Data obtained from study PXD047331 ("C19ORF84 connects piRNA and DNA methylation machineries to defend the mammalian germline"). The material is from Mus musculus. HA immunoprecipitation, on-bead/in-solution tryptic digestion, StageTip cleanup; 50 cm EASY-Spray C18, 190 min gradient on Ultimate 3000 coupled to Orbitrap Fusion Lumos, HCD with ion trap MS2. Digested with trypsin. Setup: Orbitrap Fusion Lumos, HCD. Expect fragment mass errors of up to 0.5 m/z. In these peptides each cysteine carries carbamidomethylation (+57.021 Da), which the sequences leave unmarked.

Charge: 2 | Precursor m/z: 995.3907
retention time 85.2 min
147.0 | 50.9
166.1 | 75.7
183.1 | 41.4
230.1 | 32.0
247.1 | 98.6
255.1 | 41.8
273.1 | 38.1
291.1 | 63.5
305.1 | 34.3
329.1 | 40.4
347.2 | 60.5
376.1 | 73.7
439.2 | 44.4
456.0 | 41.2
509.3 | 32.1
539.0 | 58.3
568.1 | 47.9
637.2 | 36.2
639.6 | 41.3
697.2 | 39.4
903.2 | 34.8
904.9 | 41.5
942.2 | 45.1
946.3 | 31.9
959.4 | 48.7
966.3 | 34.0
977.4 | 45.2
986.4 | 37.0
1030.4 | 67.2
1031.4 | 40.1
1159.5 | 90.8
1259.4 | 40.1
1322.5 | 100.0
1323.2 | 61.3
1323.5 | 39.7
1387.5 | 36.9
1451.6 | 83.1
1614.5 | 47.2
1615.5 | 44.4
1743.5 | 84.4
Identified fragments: 439.2 (y3) | 568.1 (y4) | 697.2 (y5) | 959.4 (y7) | 1030.4 (y8) | 1159.5 (y9) | 1322.5 (y10) | 1451.6 (y11) | 1614.5 (y12) | 1743.5 (y13) | 946.3 (y14^2) | 247.1 (b2) | 376.1 (b3) | 539.0 (b4) | 986.4 (p-H2O^2) | 1615.5 (y12 iso1)
Assignment: VM[Oxidation]EYEYEADM[Oxidation]EETYR
Probability correct: 0.99
Mods: oxidation on M2 and oxidation on M10
Theoretical neutral mass: 1988.7656 Da
Matched intensity: 49%
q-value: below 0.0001